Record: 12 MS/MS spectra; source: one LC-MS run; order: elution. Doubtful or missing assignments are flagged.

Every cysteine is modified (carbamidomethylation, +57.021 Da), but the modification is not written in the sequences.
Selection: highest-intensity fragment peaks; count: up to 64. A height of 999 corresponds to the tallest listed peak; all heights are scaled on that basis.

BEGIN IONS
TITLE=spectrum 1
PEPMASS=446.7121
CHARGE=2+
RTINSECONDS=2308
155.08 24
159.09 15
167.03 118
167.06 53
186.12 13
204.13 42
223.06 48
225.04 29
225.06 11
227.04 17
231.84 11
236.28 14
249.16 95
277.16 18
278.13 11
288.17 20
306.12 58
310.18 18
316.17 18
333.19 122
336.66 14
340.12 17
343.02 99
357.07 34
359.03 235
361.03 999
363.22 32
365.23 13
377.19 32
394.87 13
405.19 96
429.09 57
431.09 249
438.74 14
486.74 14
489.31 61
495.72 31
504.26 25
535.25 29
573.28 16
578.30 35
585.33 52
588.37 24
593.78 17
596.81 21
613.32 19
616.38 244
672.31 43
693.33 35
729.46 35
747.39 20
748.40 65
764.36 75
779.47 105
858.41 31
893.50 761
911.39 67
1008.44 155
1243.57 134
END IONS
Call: GAADGTSWK
Confidence: fairly confident
Not ruled out: none close
Elemental formula: C38H57N11O14; Bond coverage: 4 of 8
Fragment ions: y2 (333.19); y5 (578.30); y6 (693.33); y7 (764.36); y2-NH3 (316.17); imm W (159.09)

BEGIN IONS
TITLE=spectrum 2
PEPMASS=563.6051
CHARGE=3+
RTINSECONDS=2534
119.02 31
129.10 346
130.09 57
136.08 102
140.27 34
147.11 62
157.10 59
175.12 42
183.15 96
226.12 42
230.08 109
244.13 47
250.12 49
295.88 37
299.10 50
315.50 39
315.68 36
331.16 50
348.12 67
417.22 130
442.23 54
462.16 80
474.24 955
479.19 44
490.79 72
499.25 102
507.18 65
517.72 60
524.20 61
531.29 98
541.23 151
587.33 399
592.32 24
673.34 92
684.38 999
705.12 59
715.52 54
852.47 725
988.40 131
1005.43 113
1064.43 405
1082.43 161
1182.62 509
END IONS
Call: GGDNYSDKPAPLGGGGAR
Confidence: confident
Not ruled out: none close
Elemental formula: C70H109N23O26; Bond coverage: 10 of 17
Fragment ions: y1 (175.12); y5 (417.22); y6 (474.24); y7 (587.33); y8 (684.38); y10 (852.47); y11 2+ (490.79); y13 (1182.62); y14 2+ (673.34); b3 (230.08); b5 (507.18); b10 (1005.43); b10-NH3 (988.40); a5 (479.19); DK internal (244.13); SDK internal (331.16); imm Y (136.08)

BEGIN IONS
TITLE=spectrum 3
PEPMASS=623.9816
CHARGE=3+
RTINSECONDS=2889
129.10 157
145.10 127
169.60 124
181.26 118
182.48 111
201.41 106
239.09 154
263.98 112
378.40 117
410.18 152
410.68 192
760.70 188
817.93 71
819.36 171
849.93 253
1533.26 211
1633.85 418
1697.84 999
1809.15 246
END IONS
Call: ATPPKLEDKAPDSPEM[Oxidation]K
Confidence: tentative
Not ruled out: none close
Fragment ions: y7 (819.36); y7 2+ (410.18); y15 (1697.84); y1-H2O (129.10); y15-CH4SO (1633.85); a2 (145.10)

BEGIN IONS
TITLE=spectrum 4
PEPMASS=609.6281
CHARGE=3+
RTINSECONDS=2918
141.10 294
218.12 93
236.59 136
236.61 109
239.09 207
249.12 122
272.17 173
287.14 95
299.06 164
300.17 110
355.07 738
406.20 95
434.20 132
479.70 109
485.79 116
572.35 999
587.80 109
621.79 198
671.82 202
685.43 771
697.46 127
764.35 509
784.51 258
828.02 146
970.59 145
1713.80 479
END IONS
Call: LWDAVTANHDKDDQAK
Confidence: tentative
Not ruled out: none close
Fragment ions: y11 2+ (621.79); y14 2+ (764.35); y15 (1713.80); b2 (300.17); a2 (272.17)

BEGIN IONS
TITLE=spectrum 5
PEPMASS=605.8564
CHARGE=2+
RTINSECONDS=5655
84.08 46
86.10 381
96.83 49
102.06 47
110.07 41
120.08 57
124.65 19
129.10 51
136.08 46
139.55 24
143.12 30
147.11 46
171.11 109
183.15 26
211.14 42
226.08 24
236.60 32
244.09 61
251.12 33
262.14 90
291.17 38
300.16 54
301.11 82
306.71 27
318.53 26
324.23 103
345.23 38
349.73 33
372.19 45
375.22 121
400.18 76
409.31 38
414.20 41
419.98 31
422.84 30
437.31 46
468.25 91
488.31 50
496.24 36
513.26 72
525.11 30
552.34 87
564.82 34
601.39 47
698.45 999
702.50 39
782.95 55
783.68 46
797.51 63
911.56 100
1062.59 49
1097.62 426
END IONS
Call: IGENVPLLIDK
Confidence: confident
Not ruled out: none close
Elemental formula: C55H95N13O17; Bond coverage: 10 of 10
Fragment ions: y1 (147.11); y2 (262.14); y3 (375.22); y4 (488.31); y5 (601.39); y6 (698.45); y6 2+ (349.73); y7 (797.51); y8 (911.56); y10 (1097.62); b2 (171.11); b3 (300.16); b4 (414.20); b5 (513.26); y1-H2O (129.10); b5-NH3 (496.24); a2 (143.12); PL-CO internal (183.15); PL internal (211.14); EN-H2O internal (226.08); EN internal (244.09); GEN internal (301.11); PLL internal (324.23); GENV internal (400.18); PLLI internal (437.31); PLLID internal (552.34); imm K-NH3 (84.08); imm L/I (86.10); imm E (102.06)

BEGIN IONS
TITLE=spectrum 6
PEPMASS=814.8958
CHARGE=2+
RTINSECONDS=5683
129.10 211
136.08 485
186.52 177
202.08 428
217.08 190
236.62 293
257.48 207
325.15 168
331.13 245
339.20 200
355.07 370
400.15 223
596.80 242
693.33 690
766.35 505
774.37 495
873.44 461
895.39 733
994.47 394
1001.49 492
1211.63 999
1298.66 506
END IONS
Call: NSESPLQVYSDVYK
Confidence: fairly confident
Not ruled out: none close
Elemental formula: C72H109N17O26; Bond coverage: 6 of 13
Fragment ions: y6 (774.37); y7 (873.44); y8 (1001.49); y10 (1211.63); y11 (1298.66); b2 (202.08); b3 (331.13); y1-H2O (129.10); b4-H2O (400.15); SE internal (217.08); PLQ internal (339.20); imm Y (136.08)

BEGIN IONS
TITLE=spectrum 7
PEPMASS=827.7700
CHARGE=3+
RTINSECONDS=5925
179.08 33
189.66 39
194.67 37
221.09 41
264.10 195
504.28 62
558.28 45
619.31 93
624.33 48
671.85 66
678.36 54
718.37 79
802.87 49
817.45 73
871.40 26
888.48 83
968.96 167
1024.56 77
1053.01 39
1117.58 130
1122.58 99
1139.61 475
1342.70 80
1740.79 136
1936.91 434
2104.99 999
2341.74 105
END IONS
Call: LGERVNIEIDPQTQAVVDTVER
Confidence: fairly confident
Not ruled out: none close
Elemental formula: C105H177N31O38; Bond coverage: 8 of 21
Fragment ions: y4 (504.28); y5 (619.31); y6 (718.37); y7 (817.45); y8 (888.48); y10 (1117.58); y12 (1342.70); y12 2+ (671.85); b9 (1024.56); b10 (1139.61); b10-NH3 (1122.58)

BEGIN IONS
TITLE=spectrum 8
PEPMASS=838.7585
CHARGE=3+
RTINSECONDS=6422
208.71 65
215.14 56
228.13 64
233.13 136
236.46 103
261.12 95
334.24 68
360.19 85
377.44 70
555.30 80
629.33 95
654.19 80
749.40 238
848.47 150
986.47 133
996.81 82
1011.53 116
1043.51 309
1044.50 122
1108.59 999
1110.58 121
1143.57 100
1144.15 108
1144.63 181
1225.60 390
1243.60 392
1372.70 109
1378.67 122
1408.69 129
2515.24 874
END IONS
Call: TEREIELDGVTYPYVTIDVSSK
Confidence: fairly confident
Not ruled out: none close
Elemental formula: C111H176N26O40; Bond coverage: 9 of 21
Fragment ions: y7 (749.40); y8 (848.47); y9 (1011.53); y10 (1108.59); y12 (1372.70); b5 (629.33); b8 (986.47); b9 (1043.51); b11 (1243.60); b11-H2O (1225.60); YP-CO internal (233.13); YP internal (261.12); PYV internal (360.19)

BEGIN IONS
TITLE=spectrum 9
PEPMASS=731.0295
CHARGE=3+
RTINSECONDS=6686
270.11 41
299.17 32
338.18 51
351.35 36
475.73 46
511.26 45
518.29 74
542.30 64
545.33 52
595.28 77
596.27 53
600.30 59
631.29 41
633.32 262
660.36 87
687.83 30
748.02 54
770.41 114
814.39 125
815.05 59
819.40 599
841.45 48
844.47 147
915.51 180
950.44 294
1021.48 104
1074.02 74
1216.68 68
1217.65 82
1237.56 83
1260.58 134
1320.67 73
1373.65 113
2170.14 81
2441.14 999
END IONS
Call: GIQTEQLALDTAMWDTAQAK
Confidence: fairly confident
Not ruled out: none close
Elemental formula: C94H151N25O33S; Bond coverage: 9 of 19
Fragment ions: y5 (518.29); y6 (633.32); y7 (819.40); y8 (950.44); y8 2+ (475.73); y9 (1021.48); y11 (1237.56); b3 (299.17); b7 (770.41); b8 (841.45); b5-H2O (511.26)

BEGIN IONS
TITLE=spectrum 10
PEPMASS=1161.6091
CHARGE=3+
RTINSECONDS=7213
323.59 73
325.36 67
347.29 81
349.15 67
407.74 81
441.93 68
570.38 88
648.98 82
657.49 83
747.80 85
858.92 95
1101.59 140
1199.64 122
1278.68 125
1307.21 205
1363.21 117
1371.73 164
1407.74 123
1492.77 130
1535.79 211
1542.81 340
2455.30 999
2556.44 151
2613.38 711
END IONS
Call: VDVVSGNAQGTGPVGFSAALLPFLQNRDAQAVQR
Confidence: tentative
Not ruled out: none close
Fragment ions: y13 (1542.81); y20 2+ (1101.59); y22 2+ (1199.64); y23 (2455.30); y24 2+ (1278.68); y25 (2613.38); y25 2+ (1307.21); y30 2+ (1535.79)

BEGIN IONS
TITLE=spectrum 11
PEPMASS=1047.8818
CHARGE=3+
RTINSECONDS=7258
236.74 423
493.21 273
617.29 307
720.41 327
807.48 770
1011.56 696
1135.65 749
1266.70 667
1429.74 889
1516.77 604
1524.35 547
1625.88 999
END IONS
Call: VRADLQSQLPSGYTPVYMSQLTLLYAAR
Confidence: tentative
Not ruled out: none close
Fragment ions: y7 (807.48); y10 (1135.65); y11 (1266.70); y12 (1429.74); y14 (1625.88); b9 (1011.56); b14 (1516.77)

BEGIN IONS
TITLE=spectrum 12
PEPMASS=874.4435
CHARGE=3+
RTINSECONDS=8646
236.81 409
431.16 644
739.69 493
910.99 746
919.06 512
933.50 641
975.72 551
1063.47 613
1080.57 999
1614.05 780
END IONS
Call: WDEVGVDVVAEATGIFLTDETARK
Confidence: tentative
Not ruled out: none close
Fragment ions: y8 (933.50); y9 (1080.57); y17 2+ (910.99); b3 (431.16)

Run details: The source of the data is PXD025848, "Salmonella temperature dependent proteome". Material from Salmonella enterica subsp. enterica serovar Typhimurium str. 14028S was analysed. The study examines how Salmonella Typhimurium adapts its proteome to growth outside the host, combining nutrient-rich (LB) or minimal (PCN) medium with growth temperatures from 8 °C to 37 °C. Whole-cell lysates of wild-type cultures at late-log phase were analysed by label-free quantification, with three biological replicates per condition. Each lower temperature was compared with 37 °C in the same medium. Proteolysis was carried out with trypsin. The mass spectrometer used for acquisition was Q Exactive.